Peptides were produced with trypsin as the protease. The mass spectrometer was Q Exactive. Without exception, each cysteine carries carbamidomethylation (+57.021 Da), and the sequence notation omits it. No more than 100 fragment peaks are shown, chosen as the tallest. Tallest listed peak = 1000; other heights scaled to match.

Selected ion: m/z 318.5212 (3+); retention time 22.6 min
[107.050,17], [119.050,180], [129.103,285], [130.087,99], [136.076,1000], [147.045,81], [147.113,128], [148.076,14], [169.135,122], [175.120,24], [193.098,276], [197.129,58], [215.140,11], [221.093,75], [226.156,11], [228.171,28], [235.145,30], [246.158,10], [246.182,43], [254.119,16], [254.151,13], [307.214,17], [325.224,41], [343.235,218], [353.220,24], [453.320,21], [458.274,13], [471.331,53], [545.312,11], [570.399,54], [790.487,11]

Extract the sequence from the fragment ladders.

From precursor m/z 318.5212 and charge 3+, the neutral mass comes to 952.542 Da.

Reading from the C-terminal end, the y series starts at water plus a proton (19.018):
y1 147.113: +128.095 = K
y2 246.182: +99.069 = V
y3 343.235: +97.053 = P
y4 471.331: +128.096 = K
y5 570.399: +99.068 = V
y7 790.487: +220.088 = a mass that would fit G + Y
Step from the last y ion to MH+: 163.06 = Y

Together the steps give Y[gap 220.088]VKPVK, with each open stretch written as its mass.

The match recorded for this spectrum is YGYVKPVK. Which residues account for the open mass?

GY accounts for the 220.088 gap (calc. 220.085).
Calculated mass 952.538 Da; observed 952.542 Da.

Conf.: 99%
Ions assigned: 147.113: y1, 246.182: y2, 343.235: y3, 471.331: y4, 570.399: y5, 790.487: y7, 221.093: b2, 129.103: y1-H2O, 130.087: y1-NH3, 228.171: y2-H2O, 325.224: y3-H2O, 453.320: y4-H2O, 193.098: a2, 169.135: internal PV-CO, 197.129: internal PV, 226.156: internal KP, 136.076: imm(Y)